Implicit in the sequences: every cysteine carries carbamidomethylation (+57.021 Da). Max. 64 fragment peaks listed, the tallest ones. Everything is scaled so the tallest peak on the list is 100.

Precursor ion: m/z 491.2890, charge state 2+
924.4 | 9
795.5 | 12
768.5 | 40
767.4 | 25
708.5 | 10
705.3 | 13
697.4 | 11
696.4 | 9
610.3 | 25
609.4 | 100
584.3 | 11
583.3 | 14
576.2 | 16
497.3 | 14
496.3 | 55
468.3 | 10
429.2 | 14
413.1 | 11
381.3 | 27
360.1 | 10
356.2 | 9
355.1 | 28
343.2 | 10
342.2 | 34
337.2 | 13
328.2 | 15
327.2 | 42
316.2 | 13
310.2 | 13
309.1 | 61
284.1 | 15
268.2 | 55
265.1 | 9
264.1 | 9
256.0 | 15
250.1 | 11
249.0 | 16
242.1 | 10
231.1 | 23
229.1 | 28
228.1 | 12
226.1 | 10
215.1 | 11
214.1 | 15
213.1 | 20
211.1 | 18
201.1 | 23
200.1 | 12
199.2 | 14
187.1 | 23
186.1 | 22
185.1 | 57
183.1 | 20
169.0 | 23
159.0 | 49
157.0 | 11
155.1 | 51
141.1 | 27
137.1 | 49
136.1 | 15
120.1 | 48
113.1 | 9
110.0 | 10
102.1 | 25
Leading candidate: EGSVLDILK(+8)
Chance of being right: 99%
Mods: a heavy SILAC label on K9
Calculated monoisotopic mass: 980.5634 Da
Precursor mass error: +0.1 ppm
Matched intensity: 42%
Protein: Nuclear pore complex protein Nup153 (NUP153, P49790)
Order taken from the database: E1-G2
Ion assignments: 155.1 -> y1 | 268.2 -> y2 | 381.3 -> y3 | 496.3 -> y4 | 609.4 -> y5 | 708.5 -> y6 | 795.5 -> y7 | 187.1 -> b2 | 137.1 -> y1-18 | 169.0 -> b2-18 | 256.0 -> b3-18 | 355.1 -> b4-18 | 468.3 -> b5-18 | 583.3 -> b6-18 | 696.4 -> b7-18 | 102.1 -> a1 | 159.0 -> a2 | 356.2 -> b4-18 iso1 | 497.3 -> y4 iso1 | 610.3 -> y5 iso1

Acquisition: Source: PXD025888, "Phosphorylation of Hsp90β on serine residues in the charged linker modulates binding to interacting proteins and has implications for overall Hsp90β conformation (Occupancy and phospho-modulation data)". Sampled organism(s): Homo sapiens. Mass spectrometer: Orbitrap Fusion. The fragment scans are low resolution (about ±0.5 m/z).